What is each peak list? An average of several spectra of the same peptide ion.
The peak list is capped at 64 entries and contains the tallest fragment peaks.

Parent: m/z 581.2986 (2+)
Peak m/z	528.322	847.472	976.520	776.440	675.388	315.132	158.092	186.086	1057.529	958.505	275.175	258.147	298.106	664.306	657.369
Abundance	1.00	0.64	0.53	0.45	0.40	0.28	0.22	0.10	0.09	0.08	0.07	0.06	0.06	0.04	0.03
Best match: NAEATFPGVQK (confidence 99%)
Modifications: none
Chemical formula: C51H80N14O17
Matched intensity: 96%
Bond coverage: 6 of 10
Identified fragments: 158.092 -> a2; 186.086 -> b2; 258.147 -> y2-NH3; 275.175 -> y2; 298.106 -> b3-NH3; 315.132 -> b3; 528.322 -> y5; 675.388 -> y6; 776.440 -> y7; 847.472 -> y8; 958.505 -> y9-H2O; 976.520 -> y9

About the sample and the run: The specimen is from Zea mays. Frag. method: CID.